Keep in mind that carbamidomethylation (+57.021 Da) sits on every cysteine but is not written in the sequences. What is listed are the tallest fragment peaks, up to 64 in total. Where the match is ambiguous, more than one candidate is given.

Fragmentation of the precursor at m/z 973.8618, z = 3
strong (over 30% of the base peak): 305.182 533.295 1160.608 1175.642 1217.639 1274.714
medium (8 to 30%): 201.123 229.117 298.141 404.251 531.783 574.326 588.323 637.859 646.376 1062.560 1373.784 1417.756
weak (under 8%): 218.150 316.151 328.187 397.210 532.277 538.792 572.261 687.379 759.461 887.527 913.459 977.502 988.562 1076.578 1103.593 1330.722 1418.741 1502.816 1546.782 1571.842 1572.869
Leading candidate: VVNELLQHEIVVESLGGDTQLIEVSAK
Probability: 0.99
Mods: none; Theoretical neutral mass: 2918.5601 Da; Explained intensity: 90%; Backbone bonds with an ion: 17 of 26; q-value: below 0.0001; Protein: Translation initiation factor IF-2 (infB, Q9AC25); Protein's organism: Caulobacter vibrioides; Neutral mass: 2918.564 Da; Residues whose order the peaks leave open: V1-E9, A26-K27
What each peak is:
218.15,y2
305.18,y3
404.25,y4
533.30,y5
646.38,y6
759.46,y7
887.53,y8
988.56,y9
1103.59,y10
1160.61,y11
1217.64,y12
1330.72,y13
1417.76,y14
1546.78,y15
1062.56,b9
531.78,b9++
1175.64,b10
588.32,b10++
1274.71,b11
637.86,b11++
1373.78,b12
1502.82,b13
201.12,y2-NH3
1571.84,b14-H2O
229.12,int. VE
298.14,int. VES-H2O
316.15,int. VES
328.19,int. VVE

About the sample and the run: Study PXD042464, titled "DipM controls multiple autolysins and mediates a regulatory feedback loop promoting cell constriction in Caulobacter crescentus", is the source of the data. Biological source: Caulobacter vibrioides. Experimental condition: strain: NA1000 derivative; material: cells; extract: anti-FLAG co-immunoprecipitation after formaldehyde crosslinking. Proteins were proteolysed with trypsin. Fragmentation by HCD; spectra measured on Q Exactive Plus.